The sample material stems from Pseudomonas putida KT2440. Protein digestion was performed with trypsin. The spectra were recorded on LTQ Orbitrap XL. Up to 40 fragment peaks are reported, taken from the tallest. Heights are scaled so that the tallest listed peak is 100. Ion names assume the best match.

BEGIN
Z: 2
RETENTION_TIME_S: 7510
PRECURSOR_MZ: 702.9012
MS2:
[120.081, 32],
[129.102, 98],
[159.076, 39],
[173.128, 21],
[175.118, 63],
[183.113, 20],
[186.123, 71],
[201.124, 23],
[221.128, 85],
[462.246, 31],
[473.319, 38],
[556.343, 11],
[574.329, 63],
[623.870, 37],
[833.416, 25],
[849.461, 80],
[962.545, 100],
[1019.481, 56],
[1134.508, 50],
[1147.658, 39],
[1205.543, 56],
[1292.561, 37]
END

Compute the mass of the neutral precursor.
Using (m/z − 1.00728) × 2, the mass is 1403.788 Da.

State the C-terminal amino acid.
Arginine, written R.

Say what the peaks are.
y8 = 962.545, y7 = 849.461, internal GK = 186.123, y10^2+ = 574.329, y1 = 175.118, b2 = 159.076, y10 = 1147.658, y4 = 473.319, y11^2+ = 623.870, imm(F) = 120.081, b6 = 556.343

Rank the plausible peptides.
SAVGKLFNDLGKR, 99%
Probably co-isolated: ISADGEEEITWR (2+, m/z 703.33): b2 = 201.124, y3 = 462.246, y6 = 833.416, y8 = 1019.481, y9 = 1134.508, y10 = 1205.543